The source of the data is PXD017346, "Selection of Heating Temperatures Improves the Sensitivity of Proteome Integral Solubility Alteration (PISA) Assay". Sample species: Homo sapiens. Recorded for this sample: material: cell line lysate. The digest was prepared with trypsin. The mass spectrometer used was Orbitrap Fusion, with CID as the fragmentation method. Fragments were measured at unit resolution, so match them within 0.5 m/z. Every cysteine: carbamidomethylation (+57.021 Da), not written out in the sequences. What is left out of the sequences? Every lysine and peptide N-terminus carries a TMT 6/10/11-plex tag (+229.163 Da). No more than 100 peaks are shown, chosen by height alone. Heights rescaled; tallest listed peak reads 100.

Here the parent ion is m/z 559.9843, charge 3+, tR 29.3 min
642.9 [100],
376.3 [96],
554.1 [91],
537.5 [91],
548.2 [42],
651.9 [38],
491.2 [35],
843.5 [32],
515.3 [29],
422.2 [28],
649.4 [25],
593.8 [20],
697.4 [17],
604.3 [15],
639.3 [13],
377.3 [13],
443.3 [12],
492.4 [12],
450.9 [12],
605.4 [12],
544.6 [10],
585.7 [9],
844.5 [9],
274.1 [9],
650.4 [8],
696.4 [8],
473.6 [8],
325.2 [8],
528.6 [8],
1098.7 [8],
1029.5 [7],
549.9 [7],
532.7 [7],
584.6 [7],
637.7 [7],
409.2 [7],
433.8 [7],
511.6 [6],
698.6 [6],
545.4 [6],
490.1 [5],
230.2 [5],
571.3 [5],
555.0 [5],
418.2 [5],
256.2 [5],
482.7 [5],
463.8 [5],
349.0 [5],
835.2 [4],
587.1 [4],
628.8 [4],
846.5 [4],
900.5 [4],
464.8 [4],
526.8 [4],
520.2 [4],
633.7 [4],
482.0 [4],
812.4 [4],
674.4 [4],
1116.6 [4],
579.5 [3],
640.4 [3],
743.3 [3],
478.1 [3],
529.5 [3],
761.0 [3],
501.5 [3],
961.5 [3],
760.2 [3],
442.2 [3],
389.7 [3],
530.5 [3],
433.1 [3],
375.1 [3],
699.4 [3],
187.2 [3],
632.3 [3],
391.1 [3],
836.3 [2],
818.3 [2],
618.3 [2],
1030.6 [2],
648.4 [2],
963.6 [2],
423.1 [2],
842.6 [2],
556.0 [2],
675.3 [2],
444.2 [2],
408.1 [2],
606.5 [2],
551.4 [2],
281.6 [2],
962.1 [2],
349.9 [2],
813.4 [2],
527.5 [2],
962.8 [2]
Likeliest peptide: NVPVGFGESWK
Posterior probability: 0.99
Molecular formula: C73[13C]8H122N16[15N]2O20; Precursor mass error: +1.1 ppm; Intensity explained: 52%; Backbone bonds with an ion: 8 of 10; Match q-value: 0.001
Peak identities: 376.3: y1; 649.4: y3; 325.2: y3²⁺; 418.2: y5²⁺; 520.2: y7²⁺; 618.3: y9²⁺; 443.3: b2; 639.3: b4; 696.4: b5; 843.5: b6; 422.2: b6²⁺; 900.5: b7; 450.9: b7²⁺; 1029.5: b8; 515.3: b8²⁺; 1116.6: b9; 651.9: b10²⁺; 642.9: b10-H2O²⁺; 554.1: p-H2O³⁺; 377.3: y1 iso1; 444.2: b2 iso1; 640.4: b4 iso1; 650.4: y3 iso1; 844.5: b6 iso1; 1030.6: b8 iso1